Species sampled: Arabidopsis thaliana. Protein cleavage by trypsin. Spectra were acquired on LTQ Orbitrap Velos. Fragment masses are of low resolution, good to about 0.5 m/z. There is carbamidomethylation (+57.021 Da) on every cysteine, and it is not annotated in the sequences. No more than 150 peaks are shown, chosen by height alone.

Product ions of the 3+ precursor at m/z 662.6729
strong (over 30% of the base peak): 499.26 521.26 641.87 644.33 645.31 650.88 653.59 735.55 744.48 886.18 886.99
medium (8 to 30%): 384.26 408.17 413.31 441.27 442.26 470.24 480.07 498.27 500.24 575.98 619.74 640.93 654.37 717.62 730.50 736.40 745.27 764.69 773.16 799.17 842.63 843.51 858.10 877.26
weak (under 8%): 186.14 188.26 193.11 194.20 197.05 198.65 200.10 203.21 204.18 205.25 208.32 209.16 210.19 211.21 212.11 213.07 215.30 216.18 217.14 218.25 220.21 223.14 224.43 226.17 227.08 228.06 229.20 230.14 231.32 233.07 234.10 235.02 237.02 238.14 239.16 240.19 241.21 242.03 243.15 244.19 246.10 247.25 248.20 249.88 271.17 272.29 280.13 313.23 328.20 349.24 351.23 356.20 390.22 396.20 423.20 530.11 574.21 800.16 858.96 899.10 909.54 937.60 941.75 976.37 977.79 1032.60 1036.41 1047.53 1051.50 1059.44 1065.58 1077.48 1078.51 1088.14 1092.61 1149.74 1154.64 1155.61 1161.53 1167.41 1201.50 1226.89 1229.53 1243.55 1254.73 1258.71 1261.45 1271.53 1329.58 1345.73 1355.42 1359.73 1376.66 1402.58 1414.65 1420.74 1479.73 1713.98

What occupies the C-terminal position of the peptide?
R = arginine.

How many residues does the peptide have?
19 residues long.

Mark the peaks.
272.29 y(2), 499.26 y(5), 909.54 y(9), 574.21 y(11)++, 717.62 y(14)++, 799.17 y(15)++, 842.63 y(16)++, 886.18 y(17)++, 216.18 b(2), 390.22 b(4), 356.20 b(7)++, 744.48 b(14)++, 773.16 b(15)++, 858.10 b(17)++, 735.55 b(14)-H2O++, 764.69 b(15)-NH3++, 480.07 b(9)-H2O++ or b(9)-NH3++, 877.26 y(17)-H2O++ or y(17)-NH3++, 500.24 y(5) 13C

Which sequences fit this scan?
NTSSYASQHTPSLLGAVPR
Chance of being right: 99%

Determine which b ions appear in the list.
b2, b4, b7, b14, b15 and b17.

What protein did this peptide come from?
Protein SHORT ROOT IN SALT MEDIUM 1 (RSA1, F4IS91), residues 262 to 280; it is shared, with other genes numbering 4.

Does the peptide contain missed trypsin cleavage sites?
Missed sites: 0.